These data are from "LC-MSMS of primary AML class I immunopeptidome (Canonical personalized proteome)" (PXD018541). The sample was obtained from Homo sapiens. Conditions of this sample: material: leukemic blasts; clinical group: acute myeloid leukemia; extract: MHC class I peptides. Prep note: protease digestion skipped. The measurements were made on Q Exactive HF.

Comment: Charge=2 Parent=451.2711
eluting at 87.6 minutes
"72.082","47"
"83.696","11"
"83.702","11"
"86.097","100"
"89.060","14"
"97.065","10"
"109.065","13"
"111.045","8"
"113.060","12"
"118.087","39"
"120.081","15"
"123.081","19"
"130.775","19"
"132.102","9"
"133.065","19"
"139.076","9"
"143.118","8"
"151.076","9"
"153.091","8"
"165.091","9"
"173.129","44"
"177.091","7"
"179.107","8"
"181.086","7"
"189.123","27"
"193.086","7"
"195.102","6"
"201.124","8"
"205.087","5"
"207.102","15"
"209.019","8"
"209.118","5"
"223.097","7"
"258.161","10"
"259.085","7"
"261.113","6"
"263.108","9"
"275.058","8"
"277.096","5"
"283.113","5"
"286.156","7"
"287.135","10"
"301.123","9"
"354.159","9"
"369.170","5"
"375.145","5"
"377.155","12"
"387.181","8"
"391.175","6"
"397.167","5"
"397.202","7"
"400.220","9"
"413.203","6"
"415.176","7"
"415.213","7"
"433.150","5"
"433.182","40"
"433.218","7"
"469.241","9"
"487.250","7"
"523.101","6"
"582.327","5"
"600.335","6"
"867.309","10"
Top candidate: SITANILAV
Confidence in the match: 75%
Competing matches: KSSPSILAV (20%)
Ion assignments under the best match:
"72.082","47" [immonium V]
"83.696","11" [?]
"83.702","11" [?]
"86.097","100" [immonium L/I]
"89.060","14" [?]
"97.065","10" [?]
"109.065","13" [?]
"111.045","8" [?]
"113.060","12" [?]
"118.087","39" [y1]
"120.081","15" [?]
"123.081","19" [?]
"130.775","19" [?]
"132.102","9" [?]
"133.065","19" [?]
"139.076","9" [?]
"143.118","8" [?]
"151.076","9" [?]
"153.091","8" [?]
"165.091","9" [?]
"173.129","44" [a2]
"177.091","7" [?]
"179.107","8" [?]
"181.086","7" [?]
"189.123","27" [y2]
"193.086","7" [?]
"195.102","6" [?]
"201.124","8" [b2]
"205.087","5" [?]
"207.102","15" [?]
"209.019","8" [?]
"209.118","5" [?]
"223.097","7" [?]
"258.161","10" [?]
"259.085","7" [?]
"261.113","6" [?]
"263.108","9" [?]
"275.058","8" [?]
"277.096","5" [?]
"283.113","5" [?]
"286.156","7" [?]
"287.135","10" [int. TAN]
"301.123","9" [?]
"354.159","9" [?]
"369.170","5" [?]
"375.145","5" [?]
"377.155","12" [?]
"387.181","8" [?]
"391.175","6" [?]
"397.167","5" [?]
"397.202","7" [?]
"400.220","9" [int. ITAN]
"413.203","6" [?]
"415.176","7" [?]
"415.213","7" [?]
"433.150","5" [?]
"433.182","40" [?]
"433.218","7" [?]
"469.241","9" [b5-H2O]
"487.250","7" [b5]
"523.101","6" [?]
"582.327","5" [b6-H2O]
"600.335","6" [b6]
"867.309","10" [?]